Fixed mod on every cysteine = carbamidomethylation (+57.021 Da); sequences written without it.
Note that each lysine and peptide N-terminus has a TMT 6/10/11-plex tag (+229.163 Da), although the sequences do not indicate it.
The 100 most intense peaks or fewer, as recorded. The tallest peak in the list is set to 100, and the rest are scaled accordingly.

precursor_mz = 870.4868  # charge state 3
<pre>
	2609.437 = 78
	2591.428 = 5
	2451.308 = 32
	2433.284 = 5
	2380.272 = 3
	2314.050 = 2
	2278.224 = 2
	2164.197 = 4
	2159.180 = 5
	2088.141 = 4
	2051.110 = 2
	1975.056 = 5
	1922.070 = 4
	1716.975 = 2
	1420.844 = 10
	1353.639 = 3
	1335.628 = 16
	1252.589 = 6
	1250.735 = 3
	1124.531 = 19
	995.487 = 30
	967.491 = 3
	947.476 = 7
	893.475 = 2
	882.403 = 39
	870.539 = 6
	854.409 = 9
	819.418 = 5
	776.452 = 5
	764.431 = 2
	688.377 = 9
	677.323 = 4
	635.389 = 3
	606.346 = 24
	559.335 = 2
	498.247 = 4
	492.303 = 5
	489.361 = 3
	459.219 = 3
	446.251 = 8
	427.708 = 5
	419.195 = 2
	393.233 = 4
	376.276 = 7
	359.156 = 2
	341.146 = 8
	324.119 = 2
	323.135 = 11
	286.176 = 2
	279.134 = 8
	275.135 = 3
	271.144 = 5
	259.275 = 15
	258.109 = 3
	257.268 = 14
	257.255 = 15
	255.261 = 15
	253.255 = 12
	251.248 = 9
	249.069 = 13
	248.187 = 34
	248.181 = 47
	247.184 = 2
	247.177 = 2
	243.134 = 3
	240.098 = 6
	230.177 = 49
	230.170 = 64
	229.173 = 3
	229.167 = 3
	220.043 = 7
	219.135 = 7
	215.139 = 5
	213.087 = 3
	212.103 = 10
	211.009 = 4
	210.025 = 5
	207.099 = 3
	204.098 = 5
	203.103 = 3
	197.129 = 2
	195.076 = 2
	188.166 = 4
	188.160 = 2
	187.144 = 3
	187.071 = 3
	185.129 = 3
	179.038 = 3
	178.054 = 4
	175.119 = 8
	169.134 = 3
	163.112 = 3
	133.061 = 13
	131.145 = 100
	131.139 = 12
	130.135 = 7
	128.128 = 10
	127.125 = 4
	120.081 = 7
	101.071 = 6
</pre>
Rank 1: TDLEMQIEGLKEELAYLR
Confidence: very likely, 90%
Elemental formula: C110[13C]8H195N25[15N]2O36S
Matched intensity: 37%
Bond coverage: 13 of 17
Neutral mass: 2608.439 Da
Residues the ladder does not order: T1-D2, I7-E8, G9-L10, Y16-L17
Explained peaks:
mz,ion
101.071,immonium Q
127.125,reporter ion
128.128,reporter ion
130.135,reporter ion
131.139,reporter ion
131.145,reporter ion
175.119,y1
230.170,cleaved tag
446.251,b2
559.335,b3
635.389,y5
688.377,b4
764.431,y6
819.418,b5
893.475,y7
947.476,b6
1250.735,y8
1420.844,y10
1716.975,b11
1922.070,y14
1975.056,b13
2051.110,y15
2088.141,b14
2159.180,b15
2164.197,y16
2609.437,p

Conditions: The origin of the sample is Spondylus gaederopus. The study examines how mineral-bound (intracrystalline) proteins from the Spondylus gaederopus mollusc shell degrade. Shell powder was artificially aged by heating at 110 °C for 0 to 240 h. The time points were labelled with TMT 11-plex and pooled into one run to follow degradation and find peptide bonds prone to hydrolysis. The sample: material: shell powder; extract: intracrystalline proteins, acid-soluble and acid-insoluble matrix combined; treatment: artificial ageing by heating at 110 °C; tmt channels: heating times 0, 1, 2, 4, 8, 16, 24, 48, 96, 240 h plus blank. Proteins were digested with trypsin. For these measurements the instrument was Q Exactive HF.